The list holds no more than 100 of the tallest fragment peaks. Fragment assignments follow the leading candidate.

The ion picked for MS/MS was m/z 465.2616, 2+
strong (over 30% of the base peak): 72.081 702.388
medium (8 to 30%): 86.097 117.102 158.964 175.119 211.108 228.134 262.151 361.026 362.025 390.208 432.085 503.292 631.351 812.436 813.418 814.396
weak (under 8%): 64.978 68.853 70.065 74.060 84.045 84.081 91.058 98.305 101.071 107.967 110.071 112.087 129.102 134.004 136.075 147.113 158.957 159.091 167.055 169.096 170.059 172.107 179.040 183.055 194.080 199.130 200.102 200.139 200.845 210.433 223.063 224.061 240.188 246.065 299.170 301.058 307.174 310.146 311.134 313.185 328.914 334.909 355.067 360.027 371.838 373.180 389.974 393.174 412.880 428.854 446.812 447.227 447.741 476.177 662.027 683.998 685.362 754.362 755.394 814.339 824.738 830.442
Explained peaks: 175.119 [y1 +R]; 262.151 [y2 +S]; 390.208 [y3 +Q]; 503.292 [y4 +L]; 631.351 [y5 +Q]; 702.388 [y6 +A]; 830.442 [y7 +Q]; 228.134 [b2 +VQ]; 299.170 [b3 +A]; 755.394 [b7]; 373.180 [y3-NH3]; 307.174 [y5-H2O^2+]; 685.362 [y6-NH3]; 812.436 [y7-H2O]; 813.418 [y7-NH3]; 211.108 [b2-NH3]; 200.139 [a2]; 172.107 [QA-CO internal]; 200.102 [QA internal]; 313.185 [AQL internal]; 72.081 [V immonium]; 84.045 [Q-NH3 immonium]; 86.097 [L/I immonium]; 101.071 [Q immonium]; 112.087 [R-NH3 immonium]
Best match: VQAQLQSR
Chance of being right: 99%
Other contenders: none close
Explained intensity: 61%
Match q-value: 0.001
Protein's organism: Nitrososphaera viennensis
Peptide ends: one end was not made by the enzyme

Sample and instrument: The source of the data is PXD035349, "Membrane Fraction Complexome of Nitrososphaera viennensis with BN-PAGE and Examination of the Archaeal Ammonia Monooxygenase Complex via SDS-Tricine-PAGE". Sample source (organism): Nitrososphaera viennensis EN76. The sample: strain: EN76; material: membrane fraction; medium: freshwater medium with ammonium chloride and pyruvate; setting: continuous bioreactor culture; extract: n-dodecyl-beta-D-maltoside solubilised membrane proteins, gel bands. Digested with trypsin. MS instrument: Q Exactive HF. Charge deconvolution was applied to those fragments whose charge was readable.